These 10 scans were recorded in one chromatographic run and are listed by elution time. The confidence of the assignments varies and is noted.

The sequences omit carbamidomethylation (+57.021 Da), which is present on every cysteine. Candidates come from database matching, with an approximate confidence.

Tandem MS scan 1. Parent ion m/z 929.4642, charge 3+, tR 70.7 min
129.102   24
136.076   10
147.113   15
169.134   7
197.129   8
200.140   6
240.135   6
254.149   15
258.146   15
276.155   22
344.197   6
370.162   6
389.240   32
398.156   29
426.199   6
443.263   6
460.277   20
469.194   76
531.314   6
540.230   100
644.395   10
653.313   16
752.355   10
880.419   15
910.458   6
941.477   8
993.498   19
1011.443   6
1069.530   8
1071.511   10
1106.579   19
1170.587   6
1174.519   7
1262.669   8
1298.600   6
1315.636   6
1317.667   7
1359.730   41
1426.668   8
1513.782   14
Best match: KSQVFSTYQDNQPGVLIQVYEGER with an M+1 precursor, 90%
Modified residues: none; Backbone bonds with an ion: 11 of 23; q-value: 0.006; Observed mass: 2785.371 Da (M+1 peak)
Identified fragments: 1359.73 -> y12; 993.50 -> y8; 1106.58 -> y9; 880.42 -> y7; 254.15 -> internal PGV; 752.36 -> y6; 136.08 -> Imm-Y; 941.48 -> b8; 1262.67 -> y11; 1426.67 -> b12; 1069.53 -> b9; 1298.60 -> b11; 443.26 -> b4; 344.20 -> b3

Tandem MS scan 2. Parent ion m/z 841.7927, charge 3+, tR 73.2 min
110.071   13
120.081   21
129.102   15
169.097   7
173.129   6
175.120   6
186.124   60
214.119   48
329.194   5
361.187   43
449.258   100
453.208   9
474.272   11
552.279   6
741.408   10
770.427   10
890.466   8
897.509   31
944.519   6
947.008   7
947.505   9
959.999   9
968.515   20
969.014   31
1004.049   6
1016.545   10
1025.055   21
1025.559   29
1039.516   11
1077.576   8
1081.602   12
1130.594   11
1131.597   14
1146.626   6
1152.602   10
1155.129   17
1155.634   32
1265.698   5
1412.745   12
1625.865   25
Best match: NVFIIGATNRPDVLDPAIMRPGR with an M+1 precursor, 90%
Modified residues: none; Backbone bonds with an ion: 7 of 22; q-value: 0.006; Observed mass: 2522.356 Da (M+1 peak)
Identified fragments: 449.26 -> y8++; 186.12 -> a2; 214.12 -> b2; 361.19 -> b3; 1155.63 -> y21++ iso1; 969.01 -> y18++ iso1; 897.51 -> y8; 1025.56 -> y19++ iso1; 1625.87 -> b15; 1025.06 -> y19++; 120.08 -> Imm-F; 968.52 -> y18++; 1155.13 -> y21++; 1081.60 -> y20++; 474.27 -> b4; 770.43 -> y21+++; 1016.55 -> y19-NH3++; 960.00 -> y18-NH3++; 169.10 -> internal PA; 1146.63 -> y21-NH3++; 175.12 -> y1; 329.19 -> y3

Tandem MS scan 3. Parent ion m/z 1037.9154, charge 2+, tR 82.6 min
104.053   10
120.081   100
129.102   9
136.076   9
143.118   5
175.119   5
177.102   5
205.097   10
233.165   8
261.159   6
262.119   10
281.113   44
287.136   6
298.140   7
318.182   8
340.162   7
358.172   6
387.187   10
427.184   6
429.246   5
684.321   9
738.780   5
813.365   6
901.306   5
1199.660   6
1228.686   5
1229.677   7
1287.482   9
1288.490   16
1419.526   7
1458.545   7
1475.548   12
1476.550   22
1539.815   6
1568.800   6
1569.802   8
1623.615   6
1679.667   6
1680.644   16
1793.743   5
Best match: KEEPAEEEDDDMGFGLFD with an M+2 precursor, 90%
Modified residues: none; Backbone bonds with an ion: 6 of 17; Observed mass: 2073.816 Da (M+2 peak)
Identified fragments: 120.08 -> Imm-F; 281.11 -> y2; 1476.55 -> b13 iso1; 1288.49 -> b11 iso1; 1475.55 -> b13; 387.19 -> b3; 262.12 -> internal GFG; 104.05 -> Imm-M; 205.10 -> internal GF; 1287.48 -> b11; 684.32 -> b6; 318.18 -> internal FGL; 233.17 -> internal LF-CO; 298.14 -> internal EPA; 813.37 -> b7; 261.16 -> internal LF; 427.18 -> internal EEPA; 177.10 -> internal GF-CO

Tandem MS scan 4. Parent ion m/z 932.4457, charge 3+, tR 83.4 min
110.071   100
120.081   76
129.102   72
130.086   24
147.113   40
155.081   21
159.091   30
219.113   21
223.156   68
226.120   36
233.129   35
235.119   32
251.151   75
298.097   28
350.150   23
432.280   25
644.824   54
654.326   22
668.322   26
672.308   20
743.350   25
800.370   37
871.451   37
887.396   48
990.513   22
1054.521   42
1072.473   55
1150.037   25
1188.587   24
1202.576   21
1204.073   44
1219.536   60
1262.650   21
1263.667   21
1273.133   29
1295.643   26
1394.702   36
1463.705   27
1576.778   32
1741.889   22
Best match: AGPYGQIFRPDNFIFGQSGAGN[-17.0265]NWAK, 15%; else AGPYGQLFRPDNFIFGQSGAGN[-17.0265]NWAK, 15%; else AGPYGQIFRPDNFIFGQSGAGNN[-17.0265]WAK, 15%; else none of these, 55%
Observed mass: 2794.315 Da
Identified fragments (best match): 120.08 -> Imm-F; 129.10 -> y1-H2O; 1219.54 -> y12; 1072.47 -> y11; 887.40 -> y9; 1204.07 -> y22++; 147.11 -> y1; 800.37 -> y8; 226.12 -> b3; 1576.78 -> b14; 159.09 -> Imm-W; 1463.71 -> b13; 743.35 -> y7; 130.09 -> y1-NH3; 990.51 -> b9; 1202.58 -> b11; 155.08 -> internal GP; 672.31 -> y6

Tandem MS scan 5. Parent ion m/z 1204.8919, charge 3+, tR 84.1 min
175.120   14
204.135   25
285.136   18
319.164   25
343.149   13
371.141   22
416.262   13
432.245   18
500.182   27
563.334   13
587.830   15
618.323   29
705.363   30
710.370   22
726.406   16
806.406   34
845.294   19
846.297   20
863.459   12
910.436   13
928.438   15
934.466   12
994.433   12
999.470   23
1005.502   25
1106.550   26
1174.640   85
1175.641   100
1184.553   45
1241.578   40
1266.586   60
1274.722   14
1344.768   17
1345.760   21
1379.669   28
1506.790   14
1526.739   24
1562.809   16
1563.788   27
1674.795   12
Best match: HFGPGTLSMANAGPNTNGSQFFICTAPTDWLDGK with an M+3 precursor, 75%; else HFGPGTLSMANAGPNTN[+0.9840]GSQFFICTAPTDWLDGK with an M+2 precursor, 10%; else none of these, 15%
Deamidation and a 13C precursor both add about 1 Da.
Observed mass: 3611.654 Da (M+3 peak)
Identified fragments (best match): 1184.55 -> b12; 1241.58 -> b13; 618.32 -> y5; 319.16 -> y3; 204.14 -> y2; 999.47 -> b10; 710.37 -> b7; 285.14 -> b2; 432.25 -> y4; 928.44 -> b9; 910.44 -> b9-H2O

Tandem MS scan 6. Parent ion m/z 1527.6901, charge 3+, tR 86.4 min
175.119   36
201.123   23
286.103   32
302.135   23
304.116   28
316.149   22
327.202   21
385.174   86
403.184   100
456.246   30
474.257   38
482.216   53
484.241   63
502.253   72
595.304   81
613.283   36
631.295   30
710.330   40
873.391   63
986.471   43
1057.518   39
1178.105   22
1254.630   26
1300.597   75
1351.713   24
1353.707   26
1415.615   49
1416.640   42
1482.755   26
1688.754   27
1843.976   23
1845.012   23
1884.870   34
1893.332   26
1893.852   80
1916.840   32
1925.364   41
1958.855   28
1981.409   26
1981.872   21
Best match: VSDTVVEPYNTTLSVHQLVENSDESM[+15.9949]CIDNEALYDICFR with an M+2 precursor, 85%; else none of these, 15%
Modified residues: oxidation on M26; Backbone bonds with an ion: 14 of 38; Observed mass: 4580.048 Da (M+2 peak)
Identified fragments: 403.18 -> b4; 385.17 -> b4-H2O; 595.30 -> y4; 1300.60 -> y10; 502.25 -> b5; 873.39 -> y6; 484.24 -> b5-H2O; 482.22 -> y3; 1415.62 -> y11; 986.47 -> y7; 1925.36 -> y32++; 710.33 -> y5; 1057.52 -> y8; 474.26 -> a5; 175.12 -> y1; 1916.84 -> y32-NH3++; 286.10 -> internal SDT-H2O; 456.25 -> internal LVEN; 304.12 -> internal SDT; 1688.75 -> y13; 201.12 -> internal TV; 302.14 -> b3; 316.15 -> internal DTV

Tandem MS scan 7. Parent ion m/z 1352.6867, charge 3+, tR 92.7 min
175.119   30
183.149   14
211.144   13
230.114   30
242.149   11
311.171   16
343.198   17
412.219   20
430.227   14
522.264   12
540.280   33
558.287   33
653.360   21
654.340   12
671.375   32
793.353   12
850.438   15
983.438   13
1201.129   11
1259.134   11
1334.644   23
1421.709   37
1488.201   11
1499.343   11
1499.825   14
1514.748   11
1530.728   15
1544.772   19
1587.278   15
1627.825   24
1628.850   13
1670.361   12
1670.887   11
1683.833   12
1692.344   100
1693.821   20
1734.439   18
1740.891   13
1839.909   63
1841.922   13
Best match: AGSITQIPILSMPNDDITHPIPDLTGYITEGQIYVDR with an M+2 precursor, 90%
Modified residues: none; Backbone bonds with an ion: 12 of 36; Observed mass: 4055.038 Da (M+2 peak)
Identified fragments: 1692.34 -> y30++; 1839.91 -> y16; 1421.71 -> y25++; 540.28 -> b6-H2O; 558.29 -> b6; 671.38 -> b7; 230.11 -> internal TQ; 175.12 -> y1; 1627.83 -> y14; 653.36 -> b7-H2O; 412.22 -> b5-H2O; 343.20 -> internal ITQ; 311.17 -> b4-H2O; 850.44 -> y7; 1587.28 -> y28++; 1530.73 -> y27++; 430.23 -> b5; 183.15 -> internal IP-CO; 211.14 -> internal IP; 1683.83 -> y30-NH3++; 654.34 -> b7-NH3; 242.15 -> internal QI; 1201.13 -> y21++; 1514.75 -> y13

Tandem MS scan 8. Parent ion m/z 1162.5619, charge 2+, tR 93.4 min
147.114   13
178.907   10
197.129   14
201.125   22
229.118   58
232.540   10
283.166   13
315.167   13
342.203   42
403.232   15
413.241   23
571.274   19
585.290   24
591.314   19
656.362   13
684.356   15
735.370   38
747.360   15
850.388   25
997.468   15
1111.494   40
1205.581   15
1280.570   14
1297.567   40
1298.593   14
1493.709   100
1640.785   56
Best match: DLLAN[+0.9840]GVFPVWNFDGSSTGQAK, 90%
Modified residues: deamidation on N5; Precursor mass error: -1.2 ppm; Backbone bonds with an ion: 14 of 21; Observed mass: 2323.109 Da
Identified fragments: 1493.71 -> y14; 229.12 -> b2; 1640.79 -> y15; 342.20 -> b3; 1297.57 -> y12; 1111.49 -> y11; 735.37 -> y8; 850.39 -> y9; 585.29 -> b6; 413.24 -> b4; 201.13 -> a2; 591.31 -> y6; 403.23 -> y4; 997.47 -> y10; 747.36 -> y14++; 684.36 -> b7; 1280.57 -> y12-NH3; 197.13 -> internal PV; 656.36 -> a7; 147.11 -> y1

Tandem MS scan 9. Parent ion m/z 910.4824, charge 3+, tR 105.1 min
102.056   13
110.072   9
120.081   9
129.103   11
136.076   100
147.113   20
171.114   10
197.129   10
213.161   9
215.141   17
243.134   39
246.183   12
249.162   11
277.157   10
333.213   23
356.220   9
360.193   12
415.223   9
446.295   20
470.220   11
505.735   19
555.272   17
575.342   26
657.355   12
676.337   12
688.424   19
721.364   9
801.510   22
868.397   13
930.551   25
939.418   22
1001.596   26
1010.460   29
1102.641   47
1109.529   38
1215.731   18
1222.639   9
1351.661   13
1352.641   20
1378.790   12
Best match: IGASGAVYM[+15.9949]AAVLEYLTAELLELSVK with an M+2 precursor, 90%
Modified residues: oxidation on M9; Backbone bonds with an ion: 13 of 25; Observed mass: 2728.425 Da (M+2 peak)
Identified fragments: 136.08 -> Imm-Y; 1102.64 -> y10; 243.13 -> internal LE; 1001.60 -> y9; 575.34 -> y5; 930.55 -> y8; 333.21 -> y3; 801.51 -> y7; 446.30 -> y4; 147.11 -> y1; 688.42 -> y6; 1215.73 -> y11; 215.14 -> y4-NH3++; 102.06 -> Imm-E; 246.18 -> y2; 1378.79 -> y12; 129.10 -> y1-H2O; 249.16 -> internal YL-CO; 171.11 -> b2; 277.16 -> internal YL; 415.22 -> internal LTAE; 213.16 -> internal VL; 356.22 -> internal ELL

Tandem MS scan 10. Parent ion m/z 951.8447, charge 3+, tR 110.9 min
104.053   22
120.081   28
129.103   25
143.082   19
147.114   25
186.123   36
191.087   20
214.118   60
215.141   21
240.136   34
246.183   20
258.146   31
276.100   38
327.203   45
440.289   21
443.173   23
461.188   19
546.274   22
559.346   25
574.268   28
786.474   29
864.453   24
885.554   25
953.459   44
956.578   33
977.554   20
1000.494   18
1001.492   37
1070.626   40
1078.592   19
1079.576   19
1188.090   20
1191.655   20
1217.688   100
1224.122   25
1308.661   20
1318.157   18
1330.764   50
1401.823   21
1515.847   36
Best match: NVLIFDLGGGTFDVTLLTIDGGIFEVK, 90%
Modified residues: none; Precursor mass error: -3.1 ppm; Backbone bonds with an ion: 9 of 26; Observed mass: 2852.512 Da
Identified fragments: 214.12 -> b2; 327.20 -> b3; 186.12 -> a2; 120.08 -> Imm-F; 129.10 -> y1-H2O; 147.11 -> y1; 864.45 -> y8; 440.29 -> b4; 246.18 -> y2; 1191.66 -> y11; 977.55 -> y9; 1078.59 -> y10

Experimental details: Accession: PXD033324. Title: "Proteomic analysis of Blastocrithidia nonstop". Proteomic analysis of the trypanosomatid Blastocrithidia nonstop (strain p57), which uses an unusual genetic code, was carried out to confirm that in-frame stop codons are translated. there are no comparison groups. Recorded for this sample: organism: Blastocrithidia nonstop; strain: p57; material: cells; extract: tryptic peptides (FASP). Enzyme: trypsin. MS instrument: LTQ Orbitrap Elite | fragmentation: HCD.